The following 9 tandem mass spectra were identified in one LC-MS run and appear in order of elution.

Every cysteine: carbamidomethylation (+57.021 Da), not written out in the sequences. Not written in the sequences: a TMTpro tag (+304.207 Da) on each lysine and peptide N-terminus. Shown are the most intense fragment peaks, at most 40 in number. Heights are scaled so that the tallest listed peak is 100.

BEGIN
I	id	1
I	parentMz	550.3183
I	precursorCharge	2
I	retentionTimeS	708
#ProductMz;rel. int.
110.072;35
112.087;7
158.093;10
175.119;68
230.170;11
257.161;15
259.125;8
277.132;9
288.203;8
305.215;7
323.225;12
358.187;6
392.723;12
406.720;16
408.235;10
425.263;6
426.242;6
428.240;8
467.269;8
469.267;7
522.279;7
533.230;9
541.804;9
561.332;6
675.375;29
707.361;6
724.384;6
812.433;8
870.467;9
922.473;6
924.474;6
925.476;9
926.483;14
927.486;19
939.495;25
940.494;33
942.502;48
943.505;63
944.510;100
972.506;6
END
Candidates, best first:
- ANANHIR, 99%
Precursor error: +0.2 ppm
Bonds covered: 5 of 6
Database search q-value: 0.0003
Assigned peaks: y1 = 175.119; y2 = 288.203; y3 = 425.263; y6 = 724.384; b3 = 561.332; b4 = 675.375; b5 = 812.433; b5²⁺ = 406.720; y1-NH3 = 158.093; y3-NH3 = 408.235; y4-NH3 = 522.279; y6-NH3 = 707.361; prec-NH3²⁺ = 541.804; immonium H = 110.072; immonium R-NH3 = 112.087; intact tag = 305.215

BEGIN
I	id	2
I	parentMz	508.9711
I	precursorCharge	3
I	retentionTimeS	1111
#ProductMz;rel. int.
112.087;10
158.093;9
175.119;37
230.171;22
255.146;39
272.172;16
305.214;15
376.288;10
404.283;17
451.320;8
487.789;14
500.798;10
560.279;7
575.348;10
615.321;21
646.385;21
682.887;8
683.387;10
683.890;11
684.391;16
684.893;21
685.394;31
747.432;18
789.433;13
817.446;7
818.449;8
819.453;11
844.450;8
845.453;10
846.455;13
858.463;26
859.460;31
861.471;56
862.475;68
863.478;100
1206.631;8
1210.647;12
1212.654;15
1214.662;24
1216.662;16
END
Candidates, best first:
- VKEQQER, 90%
Precursor error: -0.1 ppm
Bonds covered: 3 of 6
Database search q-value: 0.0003
Assigned peaks: y1 = 175.119; y4 = 560.279; b1 = 404.283; y1-NH3 = 158.093; a1 = 376.288; immonium R-NH3 = 112.087; intact tag = 305.214
Another precursor seems to contribute: VGGGATPR/2 at m/z 509.80, with y2 = 272.172; b4 = 575.348; y7 = 615.321; b5 = 646.385; b6 = 747.432

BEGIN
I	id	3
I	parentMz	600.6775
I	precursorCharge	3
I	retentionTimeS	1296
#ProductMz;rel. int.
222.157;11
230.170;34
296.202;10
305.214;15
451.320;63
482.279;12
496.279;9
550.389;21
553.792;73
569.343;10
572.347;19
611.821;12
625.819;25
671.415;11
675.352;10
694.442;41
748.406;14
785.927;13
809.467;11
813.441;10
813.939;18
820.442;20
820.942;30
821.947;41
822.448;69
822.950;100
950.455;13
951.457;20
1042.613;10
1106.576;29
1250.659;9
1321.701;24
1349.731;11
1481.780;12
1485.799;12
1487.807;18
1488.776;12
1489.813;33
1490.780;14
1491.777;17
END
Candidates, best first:
- RQVSSEDGSVK, 90%
Precursor error: +4.0 ppm
Bonds covered: 4 of 10
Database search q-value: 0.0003
Assigned peaks: y1 = 451.320; y2 = 550.389; y4 = 694.442; y5 = 809.467; b6²⁺ = 496.279; b7 = 1106.576; b7²⁺ = 553.792; b9²⁺ = 625.819; b10²⁺ = 675.352; y10-H2O = 1321.701; b2-NH3 = 572.347; b3-NH3 = 671.415; intact tag = 305.214

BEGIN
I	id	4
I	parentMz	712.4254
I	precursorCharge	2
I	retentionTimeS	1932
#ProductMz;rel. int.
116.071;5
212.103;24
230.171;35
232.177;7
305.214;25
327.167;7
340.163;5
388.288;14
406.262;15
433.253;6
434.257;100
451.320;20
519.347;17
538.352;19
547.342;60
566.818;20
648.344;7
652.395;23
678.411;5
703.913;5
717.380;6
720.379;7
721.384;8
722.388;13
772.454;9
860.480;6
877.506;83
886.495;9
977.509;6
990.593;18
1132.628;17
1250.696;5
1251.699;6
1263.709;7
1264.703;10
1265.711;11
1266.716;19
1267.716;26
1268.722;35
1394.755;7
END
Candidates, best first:
- ELPQNSK, 99%
Precursor error: +2.4 ppm
Bonds covered: 5 of 6
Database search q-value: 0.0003
Assigned peaks: y1 = 451.320; y2 = 538.352; y3 = 652.395; y5 = 877.506; y6 = 990.593; b1 = 434.257; b2 = 547.342; b4 = 772.454; b5 = 886.495; y5-NH3 = 860.480; a1 = 406.262; a2 = 519.347; prec-NH3²⁺ = 703.913; int. PQN = 340.163; intact tag = 305.214

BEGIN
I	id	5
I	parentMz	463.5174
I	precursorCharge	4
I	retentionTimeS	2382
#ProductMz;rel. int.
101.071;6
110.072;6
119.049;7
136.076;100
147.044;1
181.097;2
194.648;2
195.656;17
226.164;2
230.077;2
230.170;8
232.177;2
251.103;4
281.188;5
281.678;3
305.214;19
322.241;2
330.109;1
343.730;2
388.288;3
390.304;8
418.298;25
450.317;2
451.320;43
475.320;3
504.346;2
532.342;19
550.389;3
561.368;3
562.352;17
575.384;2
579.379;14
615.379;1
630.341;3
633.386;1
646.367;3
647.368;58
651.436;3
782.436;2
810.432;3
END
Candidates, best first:
- LGGTVDDTHTVK, 99%
Precursor error: +0.6 ppm
Bonds covered: 7 of 11
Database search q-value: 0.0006
Assigned peaks: y1 = 451.320; y1²⁺ = 226.164; y2 = 550.389; y3 = 651.436; b1 = 418.298; b2 = 475.320; b3 = 532.342; b4 = 633.386; b4-H2O = 615.379; a1 = 390.304; a3 = 504.346; immonium H = 110.072; intact tag = 305.214

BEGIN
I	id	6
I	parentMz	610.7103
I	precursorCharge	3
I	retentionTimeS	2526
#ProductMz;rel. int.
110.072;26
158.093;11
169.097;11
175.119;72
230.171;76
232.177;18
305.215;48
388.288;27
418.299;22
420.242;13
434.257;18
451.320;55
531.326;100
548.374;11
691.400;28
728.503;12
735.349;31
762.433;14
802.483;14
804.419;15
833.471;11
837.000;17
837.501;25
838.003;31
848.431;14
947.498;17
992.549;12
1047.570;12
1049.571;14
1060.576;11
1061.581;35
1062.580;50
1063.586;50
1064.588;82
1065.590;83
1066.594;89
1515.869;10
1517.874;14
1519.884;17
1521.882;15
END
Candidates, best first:
- EGEDLVKK, 90%
Precursor error: +0.6 ppm
Bonds covered: 5 of 7
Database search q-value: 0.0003
Assigned peaks: y1 = 451.320; b1 = 434.257; b4 = 735.349; b5 = 848.431; b6 = 947.498; intact tag = 305.215
Another precursor seems to contribute: LSADAATIR/2 at m/z 611.36, with y1 = 175.119; y5 = 531.326; b5 = 762.433; y8 = 804.419; b6 = 833.471

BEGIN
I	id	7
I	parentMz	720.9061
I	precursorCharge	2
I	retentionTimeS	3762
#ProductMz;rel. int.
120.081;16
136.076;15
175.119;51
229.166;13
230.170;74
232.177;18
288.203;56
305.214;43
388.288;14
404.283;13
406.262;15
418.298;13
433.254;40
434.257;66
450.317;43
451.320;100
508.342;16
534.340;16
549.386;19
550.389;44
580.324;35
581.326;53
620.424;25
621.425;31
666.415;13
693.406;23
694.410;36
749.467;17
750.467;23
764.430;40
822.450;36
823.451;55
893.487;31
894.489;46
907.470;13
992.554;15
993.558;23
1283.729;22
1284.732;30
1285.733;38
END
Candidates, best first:
- ASVDTEVFLR, 90%
Precursor error: +2.2 ppm
Bonds covered: 4 of 9
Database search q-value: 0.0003
Assigned peaks: y1 = 175.119; y2 = 288.203; y4 = 534.340; y6 = 764.430; b6 = 907.470; immonium F = 120.081; intact tag = 305.214

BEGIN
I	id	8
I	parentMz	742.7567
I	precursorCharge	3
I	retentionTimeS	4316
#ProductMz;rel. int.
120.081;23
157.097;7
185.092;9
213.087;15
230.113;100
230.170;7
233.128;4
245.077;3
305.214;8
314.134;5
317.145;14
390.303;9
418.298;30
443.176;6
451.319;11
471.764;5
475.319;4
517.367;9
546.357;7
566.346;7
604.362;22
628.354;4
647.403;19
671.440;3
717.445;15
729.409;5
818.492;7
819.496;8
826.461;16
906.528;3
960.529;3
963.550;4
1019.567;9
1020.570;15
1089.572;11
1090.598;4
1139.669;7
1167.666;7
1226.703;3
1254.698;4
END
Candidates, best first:
- IQTPTDEIVVPYDK, 99%
Precursor error: +1.9 ppm
Bonds covered: 9 of 13
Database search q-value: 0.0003
Assigned peaks: y1 = 451.319; y2 = 566.346; y3 = 729.409; y4 = 826.461; b1 = 418.298; b2 = 546.357; b3 = 647.403; b6 = 960.529; b7 = 1089.572; a1 = 390.303; int. PTD = 314.134; int. PTDE = 443.176; intact tag = 305.214

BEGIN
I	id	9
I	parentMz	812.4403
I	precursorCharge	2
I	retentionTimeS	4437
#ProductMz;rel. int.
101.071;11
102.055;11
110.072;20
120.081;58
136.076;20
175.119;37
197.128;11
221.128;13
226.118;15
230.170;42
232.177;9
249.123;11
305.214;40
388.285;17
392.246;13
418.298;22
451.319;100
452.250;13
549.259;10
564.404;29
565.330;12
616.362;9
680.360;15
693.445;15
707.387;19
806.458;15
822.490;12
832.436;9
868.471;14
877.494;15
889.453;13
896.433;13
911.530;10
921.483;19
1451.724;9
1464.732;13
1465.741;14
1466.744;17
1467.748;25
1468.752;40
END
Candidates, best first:
- STLEAALMQAER, 90%
Precursor error: +2.3 ppm
Bonds covered: 5 of 11
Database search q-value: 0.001
Assigned peaks: y1 = 175.119; y8 = 889.453; b1 = 392.246; b5 = 806.458; b6 = 877.494; immonium Q = 101.071; immonium E = 102.055; intact tag = 305.214

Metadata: The specimen is from Arabidopsis thaliana. Sample conditions: material: seedlings; medium: MS solid medium. The sample was digested using trypsin. Acquired on Q Exactive HF with HCD.